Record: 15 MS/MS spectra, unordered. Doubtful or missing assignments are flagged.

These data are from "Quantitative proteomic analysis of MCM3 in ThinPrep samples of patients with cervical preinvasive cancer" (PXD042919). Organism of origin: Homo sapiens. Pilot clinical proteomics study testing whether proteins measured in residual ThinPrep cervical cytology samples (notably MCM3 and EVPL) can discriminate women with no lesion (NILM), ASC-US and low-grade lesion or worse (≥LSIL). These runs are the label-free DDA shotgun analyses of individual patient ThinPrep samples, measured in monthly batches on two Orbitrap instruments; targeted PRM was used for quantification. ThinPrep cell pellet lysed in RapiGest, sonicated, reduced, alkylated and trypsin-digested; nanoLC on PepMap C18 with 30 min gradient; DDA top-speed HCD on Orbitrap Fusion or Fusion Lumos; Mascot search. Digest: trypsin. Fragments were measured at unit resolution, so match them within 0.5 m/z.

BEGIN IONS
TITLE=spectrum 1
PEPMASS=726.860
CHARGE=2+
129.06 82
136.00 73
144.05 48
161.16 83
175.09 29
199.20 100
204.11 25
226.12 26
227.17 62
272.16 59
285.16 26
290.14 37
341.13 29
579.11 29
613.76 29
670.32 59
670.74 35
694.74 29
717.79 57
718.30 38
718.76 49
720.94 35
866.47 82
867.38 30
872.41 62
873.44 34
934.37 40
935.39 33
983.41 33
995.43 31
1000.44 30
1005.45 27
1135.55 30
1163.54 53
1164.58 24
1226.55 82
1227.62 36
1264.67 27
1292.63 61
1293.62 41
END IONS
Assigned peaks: no ion series assigned
Top candidate: unidentified

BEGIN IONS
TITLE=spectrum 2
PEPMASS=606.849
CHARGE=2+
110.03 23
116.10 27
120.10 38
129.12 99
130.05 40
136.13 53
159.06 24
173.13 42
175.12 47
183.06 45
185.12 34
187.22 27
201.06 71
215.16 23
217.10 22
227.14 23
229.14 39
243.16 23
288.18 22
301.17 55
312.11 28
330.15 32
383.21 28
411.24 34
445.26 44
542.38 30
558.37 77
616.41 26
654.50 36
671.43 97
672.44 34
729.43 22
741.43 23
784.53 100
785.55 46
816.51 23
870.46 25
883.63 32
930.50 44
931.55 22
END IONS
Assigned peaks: y3 +QQR(+14.02) 445.26, y4 +L 558.37, y5 +L 671.43, y6 +L 784.53, y7 +V 883.63, b2 +EA 201.06, b3 +E 330.15, b2-H2O 183.06, b3-H2O 312.11, b4-H2O 411.24, a2 173.13, b5 or y9 2+ 542.38, y5 iso1 672.44, y6 iso1 785.55
Top candidate: EAEVLLLQQR(+14.02)
ID confidence: unlikely

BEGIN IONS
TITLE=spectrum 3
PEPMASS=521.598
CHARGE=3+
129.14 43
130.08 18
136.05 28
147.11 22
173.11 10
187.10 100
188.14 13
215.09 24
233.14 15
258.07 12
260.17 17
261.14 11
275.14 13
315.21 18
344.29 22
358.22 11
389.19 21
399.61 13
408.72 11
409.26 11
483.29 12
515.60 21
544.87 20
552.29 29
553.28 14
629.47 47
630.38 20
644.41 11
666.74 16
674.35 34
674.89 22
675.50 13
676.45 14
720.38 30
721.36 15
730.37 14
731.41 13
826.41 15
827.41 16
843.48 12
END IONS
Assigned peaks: y1 +K 147.11, y2 +I 260.17, y6 676.45, b3 +HRD 409.26, b6 2+ +YE(+14.02)T 408.72, y1-H2O 129.14, b5 2+ or y3-NH3 358.22, parent-H2O 3+ 515.60, imm(Y) 136.05
Top candidate: HRDYE(+14.02)TATLSDIK
ID confidence: likely
Other contenders: HR(+14.02)DYETATLSDIK [unlikely]
Source protein: Alpha-actinin-4 (ACTN4, O43707)
Residues: 438-450

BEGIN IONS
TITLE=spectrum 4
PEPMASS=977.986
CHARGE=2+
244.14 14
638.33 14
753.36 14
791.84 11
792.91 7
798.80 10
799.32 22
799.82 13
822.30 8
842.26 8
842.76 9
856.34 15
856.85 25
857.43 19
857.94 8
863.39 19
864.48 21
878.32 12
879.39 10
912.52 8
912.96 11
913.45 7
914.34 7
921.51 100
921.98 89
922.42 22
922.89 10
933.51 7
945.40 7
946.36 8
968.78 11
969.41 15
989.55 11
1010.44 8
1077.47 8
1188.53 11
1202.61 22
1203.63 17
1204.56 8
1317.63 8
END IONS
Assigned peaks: no ion series assigned
Top candidate: none found

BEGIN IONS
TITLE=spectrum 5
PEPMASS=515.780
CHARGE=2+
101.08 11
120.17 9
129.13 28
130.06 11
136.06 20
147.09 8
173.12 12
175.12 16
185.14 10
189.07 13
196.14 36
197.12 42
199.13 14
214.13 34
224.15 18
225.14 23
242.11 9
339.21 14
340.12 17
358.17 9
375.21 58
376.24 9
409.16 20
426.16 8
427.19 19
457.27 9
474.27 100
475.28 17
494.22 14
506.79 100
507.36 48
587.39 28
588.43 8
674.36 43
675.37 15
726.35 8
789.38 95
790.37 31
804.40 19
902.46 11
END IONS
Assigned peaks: y1 +R 175.12, y3 +GE(+14.02) 375.21, y4 +V 474.27, y5 +I 587.39, y6 +S 674.36, y7 +D 789.38, y8 +L 902.46, b2 +QL 242.11, y3-NH3 358.17, y4-NH3 457.27, b2-H2O 224.15, b2-NH3 225.14, b3-H2O 339.21, b3-NH3 340.12, b4-H2O 426.16, b4-NH3 427.19, a1 101.08, a2 214.13, parent-H2O 2+ 506.79, y3 iso1 376.24, y4 iso1 475.28, y5 iso1 588.43, y6 iso1 675.37, y7 iso1 790.37
Top candidate: QLDSIVGE(+14.02)R
ID confidence: likely
Other contenders: QLDSLLGER [unlikely]

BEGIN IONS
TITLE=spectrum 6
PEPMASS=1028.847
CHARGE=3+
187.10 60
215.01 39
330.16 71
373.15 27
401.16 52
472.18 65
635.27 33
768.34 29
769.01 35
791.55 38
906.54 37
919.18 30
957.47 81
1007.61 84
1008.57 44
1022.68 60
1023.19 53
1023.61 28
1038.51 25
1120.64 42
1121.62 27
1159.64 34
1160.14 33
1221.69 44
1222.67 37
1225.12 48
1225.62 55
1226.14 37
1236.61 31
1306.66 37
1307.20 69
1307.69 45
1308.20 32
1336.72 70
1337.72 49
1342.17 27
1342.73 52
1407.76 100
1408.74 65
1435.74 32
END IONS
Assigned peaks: y6 791.55, y7 +D 906.54, y8 +T 1007.61, y9 +L 1120.64, y10 +T 1221.69, y11 +D 1336.72, y12 +A 1407.76, y13 2+ +K 768.34, y18 2+ 1038.51, y20 2+ +NK 1159.64, y21 2+ +M 1225.62, y22 2+ +Y 1306.66, y23 2+ +A 1342.17, y24 3+ +A 919.18, y25 3+ +D 957.47, b2 +DV 215.01, b3 +D 330.16, b4 +A 401.16, b5 +A 472.18, b6 +Y 635.27, b11 1236.61, a2 187.10, a4 373.15, parent-H2O 3+ 1022.68, y9 iso1 1121.62, y10 iso1 1222.67, y11 iso1 1337.72, y12 iso1 1408.74
Top candidate: DVDAAYMNKVELQAKADTLTDEINFLR as its M+1 isotope
ID confidence: likely
Other contenders: DVDAAYMNKVELQ(+0.98)AKADTLTDEINFLR [unlikely]

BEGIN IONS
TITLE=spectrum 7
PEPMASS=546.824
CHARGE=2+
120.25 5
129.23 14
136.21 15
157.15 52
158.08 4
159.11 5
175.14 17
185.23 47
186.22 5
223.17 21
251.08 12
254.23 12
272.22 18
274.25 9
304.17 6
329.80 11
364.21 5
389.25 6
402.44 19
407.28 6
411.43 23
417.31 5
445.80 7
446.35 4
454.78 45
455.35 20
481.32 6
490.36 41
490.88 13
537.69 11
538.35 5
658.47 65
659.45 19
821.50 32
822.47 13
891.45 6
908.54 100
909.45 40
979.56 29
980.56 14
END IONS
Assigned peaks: y1 +R 175.14, y2 +V 274.25, y5 +LE(+14.02)K 658.47, y5 2+ 329.80, y6 +Y 821.50, y6 2+ 411.43, y7 +S 908.54, y7 2+ 454.78, y8 +A 979.56, y8 2+ 490.36, b2 +LA 185.23, b3 +S 272.22, y7-NH3 891.45, y7-H2O 2+ 445.80, y8-H2O 2+ 481.32, b3-H2O 254.23, b4-H2O 417.31, a4 407.28, a2 or y1-H2O 157.15, y3 or y6-H2O 2+ 402.44, parent-H2O 2+ 537.69, imm(Y) 136.21, y5 iso1 659.45, y6 iso1 822.47, y7 iso1 909.45, y8 iso1 980.56
Top candidate: LASYLE(+14.02)KVR
ID confidence: probable
Molecular formula: C50H85N13O14
Intensity explained: 84%

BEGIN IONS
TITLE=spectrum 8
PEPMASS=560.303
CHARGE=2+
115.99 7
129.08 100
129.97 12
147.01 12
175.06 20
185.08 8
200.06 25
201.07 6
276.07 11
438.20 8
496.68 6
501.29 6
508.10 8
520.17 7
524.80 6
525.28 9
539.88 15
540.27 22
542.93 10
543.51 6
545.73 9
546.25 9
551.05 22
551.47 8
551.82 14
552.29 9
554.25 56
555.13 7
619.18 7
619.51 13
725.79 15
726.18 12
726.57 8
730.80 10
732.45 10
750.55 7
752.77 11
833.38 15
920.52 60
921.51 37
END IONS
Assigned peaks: y1 +R 175.06, y2 +T 276.07, y5 +E(+14.02)AE 619.18, y6 +L 732.45, y7 +T 833.38, y8 +S 920.52, y9 2+ +K 525.28, b2 +AK 200.06, b5 +STL 501.29, parent-H2O 2+ 551.47, y8 iso1 921.51
Top candidate: AKSTLE(+14.02)AETR
ID confidence: possible
Other contenders: AKSTLEAE(+14.02)TR [possible]
Source protein: Desmoplakin (DSP, P15924)
Residues: 1839-1848

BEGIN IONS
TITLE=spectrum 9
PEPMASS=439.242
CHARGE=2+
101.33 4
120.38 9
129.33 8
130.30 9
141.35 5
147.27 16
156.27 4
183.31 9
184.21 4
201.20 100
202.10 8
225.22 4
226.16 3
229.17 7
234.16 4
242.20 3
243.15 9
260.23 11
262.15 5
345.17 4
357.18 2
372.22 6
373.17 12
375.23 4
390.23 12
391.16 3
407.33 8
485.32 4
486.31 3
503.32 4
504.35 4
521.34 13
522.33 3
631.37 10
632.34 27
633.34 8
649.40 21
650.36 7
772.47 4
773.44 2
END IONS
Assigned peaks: no ion series assigned
Top candidate: unidentified

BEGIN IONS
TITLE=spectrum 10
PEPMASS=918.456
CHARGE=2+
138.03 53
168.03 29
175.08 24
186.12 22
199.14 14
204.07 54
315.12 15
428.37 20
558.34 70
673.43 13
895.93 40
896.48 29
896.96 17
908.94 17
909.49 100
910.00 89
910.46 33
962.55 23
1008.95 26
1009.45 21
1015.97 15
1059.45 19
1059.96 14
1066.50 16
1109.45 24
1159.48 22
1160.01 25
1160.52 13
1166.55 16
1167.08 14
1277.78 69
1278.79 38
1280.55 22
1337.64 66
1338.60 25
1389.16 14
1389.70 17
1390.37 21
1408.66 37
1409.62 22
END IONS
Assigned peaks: no ion series assigned
Top candidate: no reliable match

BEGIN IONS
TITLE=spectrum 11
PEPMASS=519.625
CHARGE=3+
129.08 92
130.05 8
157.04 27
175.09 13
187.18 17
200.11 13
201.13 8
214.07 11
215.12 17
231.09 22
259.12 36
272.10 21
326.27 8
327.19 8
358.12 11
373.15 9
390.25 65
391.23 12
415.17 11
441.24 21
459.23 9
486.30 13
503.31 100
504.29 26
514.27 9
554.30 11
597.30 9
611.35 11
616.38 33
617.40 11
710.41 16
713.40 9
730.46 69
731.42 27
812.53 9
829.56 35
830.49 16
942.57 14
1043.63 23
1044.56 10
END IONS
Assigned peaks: y1 +R 175.09, y3 +TN 390.25, y4 +L 503.31, y5 +I 616.38, y6 +N 730.46, y7 +V 829.56, y8 +I 942.57, y9 +T 1043.63, b2 +GV 157.04, b3 +D 272.10, b4 +E(+14.02) 415.17, b5 +V 514.27, y3-NH3 373.15, y6-NH3 713.40, b6-H2O 597.30, b7-H2O 710.41, a2 129.08, y4-NH3 or a5 486.30, y3 iso1 391.23, y4 iso1 504.29, y5 iso1 617.40, y6 iso1 731.42, y7 iso1 830.49, y9 iso1 1044.56
Top candidate: GVDE(+14.02)VTIVNILTNR
ID confidence: likely
Other contenders: GVD(+14.02)EVTIVNILTNR [unlikely]
Source protein: Annexin A2 (ANXA2, P07355)
Residues: 50-63

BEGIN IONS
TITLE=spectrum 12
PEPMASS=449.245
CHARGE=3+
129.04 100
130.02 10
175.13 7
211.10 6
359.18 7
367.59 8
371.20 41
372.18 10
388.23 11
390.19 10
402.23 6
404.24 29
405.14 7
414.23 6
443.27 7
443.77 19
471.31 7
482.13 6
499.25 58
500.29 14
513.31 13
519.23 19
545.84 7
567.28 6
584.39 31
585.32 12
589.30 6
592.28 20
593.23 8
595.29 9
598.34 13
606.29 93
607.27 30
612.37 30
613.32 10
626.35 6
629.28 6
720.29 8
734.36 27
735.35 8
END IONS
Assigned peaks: y1 +R 175.13, y3 +QS 390.19, y4 +D(+14.02) 519.23, y5 +S 606.29, y6 +K 734.36, y6 2+ 367.59, y9 2+ +DQL 545.84, b3 +RVD 371.20, b4 +Q 499.25, b5 +L 612.37, b7 2+ +KS 414.23, y5-NH3 589.30, b4-NH3 482.13, a4 471.31, a1 or b2 2+ 129.04, y10 2+ or b5-NH3 595.29, parent-H2O 3+ 443.27, b4 iso1 500.29, y5 iso1 607.27, b5 iso1 613.32, y6 iso1 735.35
Top candidate: RVDQLKSD(+14.02)QSR
ID confidence: probable
Molecular formula: C54H96N20O20
Intensity explained: 69%
Source protein: Keratin, type II cytoskeletal 1 (KRT1, P04264)
Residues: 241-251

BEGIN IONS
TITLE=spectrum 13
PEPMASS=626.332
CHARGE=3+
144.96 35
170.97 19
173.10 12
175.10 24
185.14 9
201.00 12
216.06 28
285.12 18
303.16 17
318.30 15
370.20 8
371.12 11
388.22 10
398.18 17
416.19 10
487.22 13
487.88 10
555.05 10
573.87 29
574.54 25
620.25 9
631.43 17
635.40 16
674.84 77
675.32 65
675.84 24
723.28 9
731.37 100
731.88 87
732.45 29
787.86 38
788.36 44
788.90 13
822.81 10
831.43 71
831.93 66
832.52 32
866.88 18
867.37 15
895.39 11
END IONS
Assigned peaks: y1 +R 175.10, y5 635.40, y5 2+ 318.30, y9 2+ 573.87, y10 2+ +N(+0.98) 631.43, y11 2+ +S 674.84, y12 2+ +L 731.88, y13 2+ +L 788.36, y14 2+ +S 831.43, y15 2+ +A 866.88, y16 2+ +G 895.39, b2 +SG 144.96, b3 +A 216.06, b4 +S 303.16, b5 +L 416.19, b4-H2O 285.12, b5-H2O 398.18, a5 388.22
Top candidate: SGASLLSN(+0.98)MSRHPLLHR
ID confidence: possible

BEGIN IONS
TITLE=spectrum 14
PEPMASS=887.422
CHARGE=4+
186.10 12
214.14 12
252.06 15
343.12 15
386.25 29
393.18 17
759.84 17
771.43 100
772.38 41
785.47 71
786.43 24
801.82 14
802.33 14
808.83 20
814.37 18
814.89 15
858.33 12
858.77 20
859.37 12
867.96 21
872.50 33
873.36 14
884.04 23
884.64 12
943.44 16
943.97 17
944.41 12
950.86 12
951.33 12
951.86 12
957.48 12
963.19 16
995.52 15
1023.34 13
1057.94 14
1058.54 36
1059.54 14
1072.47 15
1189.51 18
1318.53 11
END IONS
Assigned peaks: y7 771.43, y7 2+ 386.25, y8 +T 872.50, y9 +A 943.44, y10 +D 1058.54, y24 2+ 1318.53, b2 +NH 252.06, b13 2+ 808.83, b14 2+ +V 858.33, b16 2+ +GQ 951.33, b18 2+ +VN 1057.94, y15-H2O 2+ 814.89, b8-H2O 1023.34, y7 iso1 772.38, y8 iso1 873.36, y10 iso1 1059.54
Top candidate: NHEEE(+14.02)MKEFSNQVVGQVNVEM(+15.99)DATPGIDLTR
ID confidence: unlikely
Other contenders: NHE(+14.02)EEMKEFSNQVVGQVNVEM(+15.99)DATPGIDLTR [unlikely]; NHEE(+14.02)EMKEFSNQVVGQVNVEM(+15.99)DATPGIDLTR [unlikely]; NHEEEMKE(+14.02)FSNQVVGQVNVEM(+15.99)DATPGIDLTR [unlikely]

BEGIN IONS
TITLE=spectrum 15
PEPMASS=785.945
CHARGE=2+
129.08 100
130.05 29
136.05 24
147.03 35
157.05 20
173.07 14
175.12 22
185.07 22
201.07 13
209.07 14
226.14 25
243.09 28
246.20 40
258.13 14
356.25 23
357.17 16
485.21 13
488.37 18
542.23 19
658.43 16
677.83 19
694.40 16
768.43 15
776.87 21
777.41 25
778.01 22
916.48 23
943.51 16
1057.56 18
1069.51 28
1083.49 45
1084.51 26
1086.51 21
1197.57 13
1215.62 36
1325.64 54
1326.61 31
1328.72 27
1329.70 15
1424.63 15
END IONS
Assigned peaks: y1 +K 147.03, y6 658.43, y8 +E(+14.02)D 916.48, y10 +GL 1086.51, y11 +E 1215.62, y12 +L 1328.72, b2 +NK 243.09, b3 +L 356.25, b4 +E 485.21, b5 +G 542.23, b13 1424.63, y1-H2O 129.08, y2-NH3 201.07, b2-NH3 226.14, y10-NH3 or a10 1069.51, y11-H2O or a11 1197.57, parent-H2O 2+ 776.87, y12 iso1 1329.70
Top candidate: NKLEGLE(+14.02)DALQKAK
ID confidence: possible
Other contenders: NKLEGLED(+14.02)ALQKAK [unlikely]; NKLEGLEDALQK(+14.02)AK [unlikely]